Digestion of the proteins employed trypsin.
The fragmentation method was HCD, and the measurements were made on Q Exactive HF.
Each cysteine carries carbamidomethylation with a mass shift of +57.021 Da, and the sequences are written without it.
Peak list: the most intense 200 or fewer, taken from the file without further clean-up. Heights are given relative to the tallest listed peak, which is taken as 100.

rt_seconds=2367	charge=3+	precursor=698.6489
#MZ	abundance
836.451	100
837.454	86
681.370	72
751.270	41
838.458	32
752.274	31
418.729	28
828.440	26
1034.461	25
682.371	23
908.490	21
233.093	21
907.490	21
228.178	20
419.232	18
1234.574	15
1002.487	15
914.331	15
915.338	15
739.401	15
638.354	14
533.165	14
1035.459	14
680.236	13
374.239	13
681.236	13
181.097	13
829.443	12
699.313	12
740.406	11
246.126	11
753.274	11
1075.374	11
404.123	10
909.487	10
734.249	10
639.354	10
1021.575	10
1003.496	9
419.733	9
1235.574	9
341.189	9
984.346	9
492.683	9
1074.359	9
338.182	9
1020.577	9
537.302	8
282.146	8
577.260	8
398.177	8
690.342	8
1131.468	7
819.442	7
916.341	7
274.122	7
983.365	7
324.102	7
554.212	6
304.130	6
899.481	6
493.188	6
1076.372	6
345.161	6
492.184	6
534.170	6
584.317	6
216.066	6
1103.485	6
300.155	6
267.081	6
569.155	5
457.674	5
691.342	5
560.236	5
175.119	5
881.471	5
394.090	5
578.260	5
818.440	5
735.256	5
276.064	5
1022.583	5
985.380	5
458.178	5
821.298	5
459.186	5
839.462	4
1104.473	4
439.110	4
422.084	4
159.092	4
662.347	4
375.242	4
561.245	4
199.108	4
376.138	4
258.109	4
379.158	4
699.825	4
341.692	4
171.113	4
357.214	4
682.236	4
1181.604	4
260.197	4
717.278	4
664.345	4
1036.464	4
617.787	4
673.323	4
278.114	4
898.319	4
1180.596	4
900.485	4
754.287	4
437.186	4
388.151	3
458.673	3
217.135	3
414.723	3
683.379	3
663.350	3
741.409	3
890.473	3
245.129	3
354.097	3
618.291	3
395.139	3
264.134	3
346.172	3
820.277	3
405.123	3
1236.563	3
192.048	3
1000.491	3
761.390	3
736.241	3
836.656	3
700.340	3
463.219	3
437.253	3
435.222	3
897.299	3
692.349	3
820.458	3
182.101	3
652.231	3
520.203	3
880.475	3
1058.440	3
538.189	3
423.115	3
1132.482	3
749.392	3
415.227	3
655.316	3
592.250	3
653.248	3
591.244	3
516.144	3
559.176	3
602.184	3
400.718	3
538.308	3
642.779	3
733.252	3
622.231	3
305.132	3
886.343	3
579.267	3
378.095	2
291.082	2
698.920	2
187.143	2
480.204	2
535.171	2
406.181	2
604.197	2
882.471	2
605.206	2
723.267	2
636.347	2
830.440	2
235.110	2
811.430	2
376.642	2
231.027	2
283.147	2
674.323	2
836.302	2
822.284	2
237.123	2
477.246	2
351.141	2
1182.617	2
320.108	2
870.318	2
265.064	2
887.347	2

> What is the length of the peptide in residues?
17 residues.

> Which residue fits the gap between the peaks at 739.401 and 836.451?
Difference 97.050, in line with proline (P) (residue mass 97.053).

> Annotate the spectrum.
260.197 y2, 374.239 y3, 537.302 y4, 638.354 y5, 739.401 y6, 836.451 y7, 418.729 y7(2+), 907.490 y8, 1020.577 y9, 1180.596 y10, 276.064 b2, 404.123 b3, 533.165 b4, 680.236 b5, 751.270 b6, 914.331 b7, 1074.359 b8, 357.214 y3-17, 818.440 y7-18, 516.144 b4-17, 733.252 b6-18, 734.249 b6-17, 897.299 b7-17, 886.343 a7, 282.146 internal PTT-18, 300.155 internal PTT, 345.161 internal CLA, 379.158 internal TYN, 395.139 internal AYC, 437.186 internal YCL, 463.219 internal PTTY, 520.203 internal DQEF, 577.260 internal PTTYN, 690.342 internal PTTYNL, 283.147 internal PTT-18+i, 375.242 y3+i, 405.123 b3+i, 419.232 y7(2+)+i, 419.733 y7(2+)+2i, 534.170 b4+i, 535.171 b4+2i, 538.308 y4+i, 578.260 internal PTTYN+i, 579.267 internal PTTYN+2i, 639.354 y5+i, 691.342 internal PTTYNL+i, 692.349 internal PTTYNL+2i, 735.256 b6-17+i, 740.406 y6+i, 741.409 y6+2i, 752.274 b6+i, 753.274 b6+2i, 837.454 y7+i, 838.458 y7+2i, 839.462 y7+3i, 887.347 a7+i, 908.490 y8+i, 909.487 y8+2i, 915.338 b7+i, 916.341 b7+2i, 1021.575 y9+i, 1022.583 y9+2i, 1181.604 y10+i, 1182.617 y10+2i

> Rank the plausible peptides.
CDQEFAYCLAPTTYNLK (99%)

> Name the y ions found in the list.
y2, y3, y4, y5, y6, y7, y8, y9 and y10.

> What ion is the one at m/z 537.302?
At m/z 537.302 the ion is y4, which denotes the last 4 residues (YNLK), charge 1+.

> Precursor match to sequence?
Calculated m/z: 698.6484; error: +0.7 ppm.

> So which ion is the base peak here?
The peak at m/z 836.451 is assigned to y7, which represents the last 7 residues (PTTYNLK), charge 1+.